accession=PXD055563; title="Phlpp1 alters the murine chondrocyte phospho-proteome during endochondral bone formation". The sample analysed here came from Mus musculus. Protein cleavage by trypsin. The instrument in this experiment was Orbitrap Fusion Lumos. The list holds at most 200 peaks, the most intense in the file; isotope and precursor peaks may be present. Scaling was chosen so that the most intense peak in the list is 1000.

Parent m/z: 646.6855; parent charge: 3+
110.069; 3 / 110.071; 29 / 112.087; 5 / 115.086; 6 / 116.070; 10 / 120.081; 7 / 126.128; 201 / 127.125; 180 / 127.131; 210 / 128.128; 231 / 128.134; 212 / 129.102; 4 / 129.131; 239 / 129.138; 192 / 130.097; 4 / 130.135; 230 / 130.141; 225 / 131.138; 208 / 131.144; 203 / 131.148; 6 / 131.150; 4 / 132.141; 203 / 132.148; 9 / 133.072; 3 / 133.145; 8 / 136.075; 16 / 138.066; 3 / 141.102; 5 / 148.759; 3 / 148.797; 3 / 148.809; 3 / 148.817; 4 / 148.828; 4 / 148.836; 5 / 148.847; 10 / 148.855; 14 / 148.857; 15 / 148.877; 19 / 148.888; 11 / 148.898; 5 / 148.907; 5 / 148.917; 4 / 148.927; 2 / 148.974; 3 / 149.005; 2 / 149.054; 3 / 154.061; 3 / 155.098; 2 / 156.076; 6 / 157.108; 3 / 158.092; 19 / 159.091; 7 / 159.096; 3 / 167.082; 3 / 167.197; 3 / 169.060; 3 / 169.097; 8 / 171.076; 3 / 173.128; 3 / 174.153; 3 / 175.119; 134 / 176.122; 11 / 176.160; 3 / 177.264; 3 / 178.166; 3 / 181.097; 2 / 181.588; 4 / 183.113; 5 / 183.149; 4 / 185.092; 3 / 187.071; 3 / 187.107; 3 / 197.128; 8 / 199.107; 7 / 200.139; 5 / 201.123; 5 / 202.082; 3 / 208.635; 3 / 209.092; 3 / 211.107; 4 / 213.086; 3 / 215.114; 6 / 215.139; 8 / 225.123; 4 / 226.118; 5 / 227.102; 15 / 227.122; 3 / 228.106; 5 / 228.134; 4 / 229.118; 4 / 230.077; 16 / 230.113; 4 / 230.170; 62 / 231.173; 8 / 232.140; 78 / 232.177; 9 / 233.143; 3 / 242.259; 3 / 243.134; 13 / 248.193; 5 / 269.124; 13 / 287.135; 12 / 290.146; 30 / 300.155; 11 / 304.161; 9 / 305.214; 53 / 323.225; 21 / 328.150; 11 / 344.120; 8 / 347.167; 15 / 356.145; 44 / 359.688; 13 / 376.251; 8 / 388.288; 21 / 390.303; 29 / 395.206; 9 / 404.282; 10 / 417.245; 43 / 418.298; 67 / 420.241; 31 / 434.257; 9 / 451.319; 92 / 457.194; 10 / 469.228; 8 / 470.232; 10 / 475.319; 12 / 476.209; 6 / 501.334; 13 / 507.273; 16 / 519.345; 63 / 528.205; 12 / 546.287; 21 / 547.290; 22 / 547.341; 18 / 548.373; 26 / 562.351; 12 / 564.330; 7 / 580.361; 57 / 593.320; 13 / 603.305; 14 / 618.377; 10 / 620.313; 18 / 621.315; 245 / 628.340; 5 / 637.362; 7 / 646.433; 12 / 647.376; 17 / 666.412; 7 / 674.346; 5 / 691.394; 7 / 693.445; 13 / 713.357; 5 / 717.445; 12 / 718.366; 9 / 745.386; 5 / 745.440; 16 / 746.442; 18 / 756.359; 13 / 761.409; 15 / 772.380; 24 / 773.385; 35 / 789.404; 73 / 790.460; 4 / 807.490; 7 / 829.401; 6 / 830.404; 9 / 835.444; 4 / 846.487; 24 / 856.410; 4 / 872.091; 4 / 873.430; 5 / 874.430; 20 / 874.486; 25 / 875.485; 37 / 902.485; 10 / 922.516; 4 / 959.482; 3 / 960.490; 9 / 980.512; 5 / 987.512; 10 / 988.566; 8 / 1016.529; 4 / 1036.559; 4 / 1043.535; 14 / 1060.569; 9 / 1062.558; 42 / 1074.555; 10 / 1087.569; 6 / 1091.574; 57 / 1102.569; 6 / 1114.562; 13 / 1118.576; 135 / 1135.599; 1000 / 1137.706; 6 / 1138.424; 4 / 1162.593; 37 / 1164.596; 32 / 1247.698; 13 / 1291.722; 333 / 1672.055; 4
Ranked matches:
#1 (tmtpro)-N(deam)SNPALNDNLEK(tmtpro): 99%
Molecular formula: C70[13C]14H138N18[15N]4O29
Calculated mass: 1937.0351 Da
Error: -0.2 ppm
Bonds covered: 11 of 11
Protein's organism: Mus musculus
Precursor neutral mass: 1937.035 Da
Residues whose order the peaks leave open: none
Peak identities:
- tag reporter, 126.128
- tag reporter, 127.125
- tag reporter, 127.131
- tag reporter, 128.128
- tag reporter, 128.134
- tag reporter, 129.131
- tag reporter, 129.138
- tag reporter, 130.135
- tag reporter, 130.141
- tag reporter, 131.138
- tag reporter, 131.144
- tag reporter, 131.148
- tag reporter, 131.150
- tag reporter, 132.141
- tag reporter, 132.148
- tag reporter, 133.145
- whole tag, 305.214
- b1, 420.241
- y1, 451.319
- b2, 507.273
- y2-18, 562.351
- y2, 580.361
- a3, 593.320
- b3-18, 603.305
- b3, 621.315
- y3, 693.445
- b4, 718.366
- a5, 761.409
- b5-17, 772.380
- b5, 789.404
- y4-17, 790.460
- y4, 807.490
- b6, 902.485
- y5, 922.516
- b7, 1016.529
- y6, 1036.559